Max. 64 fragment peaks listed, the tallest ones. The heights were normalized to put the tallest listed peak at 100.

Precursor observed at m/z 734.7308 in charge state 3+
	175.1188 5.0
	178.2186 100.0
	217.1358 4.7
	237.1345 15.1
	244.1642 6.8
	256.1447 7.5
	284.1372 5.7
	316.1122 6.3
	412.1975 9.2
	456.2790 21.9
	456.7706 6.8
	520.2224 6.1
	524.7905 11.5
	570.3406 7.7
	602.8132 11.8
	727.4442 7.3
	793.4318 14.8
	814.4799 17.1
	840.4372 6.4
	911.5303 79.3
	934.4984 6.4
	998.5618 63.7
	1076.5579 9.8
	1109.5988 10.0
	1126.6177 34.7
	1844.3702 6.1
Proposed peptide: VHK(+114.04)ISNPWQSPSGTLPALR
Confidence: probable, 90%
Modifications: a diglycine remnant of ubiquitin on K3; Chemical formula: C98H156N30O28; Calculated mass: 2201.1705 Da; Protein: Metaxin-1 (MTX1, Q13505); Precursor neutral mass: 2201.171 Da; Residues the ladder does not order: V1-H2, K3-N6, P7-W8, G13-L18
Assignments: y1 at 175.1188; y7 at 727.4442; y8 at 814.4799; y9 at 911.5303; y10 at 998.5618; y11 at 1126.6177; b2 at 237.1345; b6 at 793.4318; b8 at 1076.5579; b9²⁺ at 602.8132; y11-NH3 at 1109.5988; int PW-CO at 256.1447; int PW at 284.1372; int PWQ at 412.1975

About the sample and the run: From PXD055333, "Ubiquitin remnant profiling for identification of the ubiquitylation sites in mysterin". Source organism: Homo sapiens. Sample details: strain: HEK293T; material: cells; genotype: mysterin RING finger and ATPase mutant (H4014N/K2426A/K2775A) overexpression; extract: K-ε-GG ubiquitin remnant peptide enrichment. Proteolysis: trypsin. Fragment spectra were generated by HCD and measured on Orbitrap Fusion Lumos.